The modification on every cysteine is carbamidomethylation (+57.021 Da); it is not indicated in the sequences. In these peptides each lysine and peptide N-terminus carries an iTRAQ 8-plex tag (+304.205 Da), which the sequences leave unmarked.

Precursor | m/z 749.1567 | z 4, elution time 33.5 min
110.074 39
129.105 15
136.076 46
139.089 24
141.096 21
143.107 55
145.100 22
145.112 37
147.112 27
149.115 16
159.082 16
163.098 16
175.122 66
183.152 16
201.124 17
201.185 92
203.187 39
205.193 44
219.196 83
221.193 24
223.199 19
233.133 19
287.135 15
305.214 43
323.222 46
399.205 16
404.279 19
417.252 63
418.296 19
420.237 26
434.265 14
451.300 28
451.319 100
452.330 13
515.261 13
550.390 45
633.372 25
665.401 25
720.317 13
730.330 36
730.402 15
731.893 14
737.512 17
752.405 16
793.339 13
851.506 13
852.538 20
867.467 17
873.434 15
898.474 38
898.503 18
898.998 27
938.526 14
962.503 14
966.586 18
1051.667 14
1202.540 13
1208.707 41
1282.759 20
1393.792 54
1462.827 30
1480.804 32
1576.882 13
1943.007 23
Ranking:
#1 KDNLEGQSLSDFLADSDVK	confident, 99%
Modified residues: only the fixed ones
Precursor mass error: -4.8 ppm
Matched intensity: 30%
Backbone bonds with an ion: 14 of 18
Protein: AIG1-type G domain-containing protein (LOC123384081, A0ABI8AAK3)
Location: 148-166
Organism: Felis catus
Interpreted peaks: 305.214 [whole tag], 451.319 [y1], 550.390 [y2], 633.372 [b6(2+)], 665.401 [y3], 737.512 [b1], 852.538 [b2], 867.467 [y5], 898.474 [b11(2+)], 938.526 [y6], 966.586 [b3], 1208.707 [b5], 1393.792 [b7], 1462.827 [b8-H2O], 1480.804 [b8], 1576.882 [b9-NH3], 1943.007 [b12]

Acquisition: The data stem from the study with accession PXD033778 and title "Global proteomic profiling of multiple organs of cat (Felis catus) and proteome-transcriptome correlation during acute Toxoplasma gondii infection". Biological source: Felis catus. Sample conditions: time: 7 days post-infection. The sample was digested using trypsin. Measurements were performed with TripleTOF 5600 as the instrument.